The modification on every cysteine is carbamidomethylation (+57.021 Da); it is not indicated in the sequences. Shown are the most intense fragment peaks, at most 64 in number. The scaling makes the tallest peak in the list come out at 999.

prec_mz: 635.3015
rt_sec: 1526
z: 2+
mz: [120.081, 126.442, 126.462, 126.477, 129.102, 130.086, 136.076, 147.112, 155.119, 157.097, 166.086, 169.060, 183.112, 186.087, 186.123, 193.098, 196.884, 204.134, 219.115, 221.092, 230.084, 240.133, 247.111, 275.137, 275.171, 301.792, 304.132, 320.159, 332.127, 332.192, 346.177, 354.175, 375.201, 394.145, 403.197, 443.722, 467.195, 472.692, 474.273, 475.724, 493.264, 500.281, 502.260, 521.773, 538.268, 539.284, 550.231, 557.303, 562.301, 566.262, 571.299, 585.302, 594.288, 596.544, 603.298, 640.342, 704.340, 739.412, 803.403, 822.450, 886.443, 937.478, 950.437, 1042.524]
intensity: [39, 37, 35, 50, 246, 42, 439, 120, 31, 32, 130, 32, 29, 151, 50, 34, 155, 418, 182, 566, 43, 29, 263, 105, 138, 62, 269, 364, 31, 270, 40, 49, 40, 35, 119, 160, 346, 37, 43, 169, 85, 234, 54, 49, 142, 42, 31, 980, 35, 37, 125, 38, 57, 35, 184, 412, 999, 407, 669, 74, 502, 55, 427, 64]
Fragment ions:
mz,ion
147.112,y1+ +K
204.134,y2+ +G
275.171,y3+ +A
332.192,y4+ +G
500.281,y6+ +PA
557.303,y7+ +G
704.340,y8+ +M[Oxidation]
803.403,y9+ +V
950.437,y10+ +M[Oxidation]
475.724,y10++
221.092,b2+ +YG
320.159,b3+ +V
467.195,b4+ +M[Oxidation]
566.262,b5+ +V
129.102,y1-H2O+
130.086,y1-NH3+
186.123,y2-H2O+
640.342,y8-CH4SO+
739.412,y9-CH4SO+
886.443,y10-CH4SO+
443.722,y10-CH4SO++
403.197,b4-CH4SO+
193.098,a2+
538.268,a5+
603.298,prec-CH4SO++
157.097,GV internal
186.087,GAG internal
219.115,VM[Oxidation]-CO internal
247.111,VM[Oxidation] internal
304.132,GVM[Oxidation] internal
346.177,VM[Oxidation]V internal
354.175,PAGAG internal
394.145,M[Oxidation]VM[Oxidation] internal
136.076,imm(Y)
Plausible peptides:
1. YGVM[Oxidation]VM[Oxidation]GPAGAGK, 0.99
PTMs: oxidation on M4 and oxidation on M6 | Precursor error: -0.7 ppm | Matched intensity: 85% | Bond coverage: 10 of 12 | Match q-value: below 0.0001 | Protein match: GPN-loop GTPase 3 (SMACR_04317, A0A8S9A500) | Organism: Sordaria macrospora | Neutral mass: 1268.588 Da | Order not fixed by the main ion series: Y1-G2, P8-A9

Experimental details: This one is from Sordaria macrospora. Conditions of this sample: strain: R19027 (wild type); genotype: wild type; genome: PRJNA391581; material: mycelium; time: 7 days; medium: BMM liquid medium; method: trypsin digestion, pH 8. Digestion was done with trypsin.